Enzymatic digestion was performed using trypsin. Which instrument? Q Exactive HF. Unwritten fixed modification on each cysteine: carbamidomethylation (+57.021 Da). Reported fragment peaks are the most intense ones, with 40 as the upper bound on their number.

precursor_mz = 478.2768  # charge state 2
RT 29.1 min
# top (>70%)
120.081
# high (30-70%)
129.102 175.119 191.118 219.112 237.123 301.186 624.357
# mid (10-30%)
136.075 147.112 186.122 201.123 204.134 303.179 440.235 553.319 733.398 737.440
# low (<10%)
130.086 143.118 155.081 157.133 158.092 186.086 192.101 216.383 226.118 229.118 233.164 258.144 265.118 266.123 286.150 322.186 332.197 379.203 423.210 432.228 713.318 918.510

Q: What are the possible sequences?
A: AFLALHQR, probability 0.99

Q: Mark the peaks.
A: y1 = 175.12; y2 = 303.18; y3 = 440.24; y4 = 553.32; y5 = 624.36; y6 = 737.44; b2 = 219.11; b3 = 332.20; y1-NH3 = 158.09; y2-NH3 = 286.15; y3-NH3 = 423.21; a2 = 191.12; internal HQ = 266.12; internal ALH = 322.19; imm F = 120.08

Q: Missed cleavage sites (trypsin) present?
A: No site was missed.

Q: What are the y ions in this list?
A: y1, y2, y3, y4, y5 and y6.

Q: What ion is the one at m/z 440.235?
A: The ion y3 accounts for m/z 440.235: the last 3 residues (HQR), charge 1+.